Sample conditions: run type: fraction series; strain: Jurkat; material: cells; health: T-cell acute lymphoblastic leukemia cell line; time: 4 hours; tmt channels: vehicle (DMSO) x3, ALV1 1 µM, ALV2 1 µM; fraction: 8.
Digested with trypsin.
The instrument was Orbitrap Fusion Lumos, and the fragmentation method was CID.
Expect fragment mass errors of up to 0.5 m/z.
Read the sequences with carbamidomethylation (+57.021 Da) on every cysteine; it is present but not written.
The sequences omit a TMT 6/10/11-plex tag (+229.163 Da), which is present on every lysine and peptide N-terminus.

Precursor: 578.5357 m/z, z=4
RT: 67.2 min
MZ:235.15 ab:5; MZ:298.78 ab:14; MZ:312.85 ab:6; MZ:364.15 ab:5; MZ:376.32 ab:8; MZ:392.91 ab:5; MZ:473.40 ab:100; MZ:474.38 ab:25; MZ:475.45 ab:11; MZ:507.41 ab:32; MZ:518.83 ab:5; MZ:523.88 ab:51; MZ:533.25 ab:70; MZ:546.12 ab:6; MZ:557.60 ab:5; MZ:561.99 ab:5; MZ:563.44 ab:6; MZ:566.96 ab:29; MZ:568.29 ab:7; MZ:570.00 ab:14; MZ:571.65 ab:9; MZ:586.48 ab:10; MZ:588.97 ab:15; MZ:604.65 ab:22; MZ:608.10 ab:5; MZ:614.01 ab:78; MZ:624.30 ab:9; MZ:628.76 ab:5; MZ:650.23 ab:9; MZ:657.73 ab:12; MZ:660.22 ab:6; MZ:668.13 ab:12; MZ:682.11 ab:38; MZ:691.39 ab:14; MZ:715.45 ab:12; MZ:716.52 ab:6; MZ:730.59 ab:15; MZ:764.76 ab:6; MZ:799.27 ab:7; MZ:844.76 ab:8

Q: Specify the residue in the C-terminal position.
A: The residue is lysine (K).

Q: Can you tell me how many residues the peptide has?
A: Residue count: 14.

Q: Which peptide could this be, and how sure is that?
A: CPHCNDYWPHEIPK (99%)

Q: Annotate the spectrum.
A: y2 (473.40) | b12^3+ (614.01) | b10^3+ (533.25) | b8^2+ (682.11) | b6^2+ (507.41) | y2 M+1 (474.38) | b7^2+ (588.97) | b9^2+ (730.59) | y4 (715.45) | y3 (586.48) | b3 (624.30) | y8^2+ (650.23) | y11^2+ (844.76) | y1 (376.32) | y4 M+1 (716.52) | b3^2+ (312.85) | b4^2+ (392.91)

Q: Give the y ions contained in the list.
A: y1, y2, y3, y4, y8 and y11.

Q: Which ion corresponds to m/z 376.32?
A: Assignment for m/z 376.32: y1, i.e. the last residue (K), charge 1+.

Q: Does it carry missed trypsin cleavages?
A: None were missed.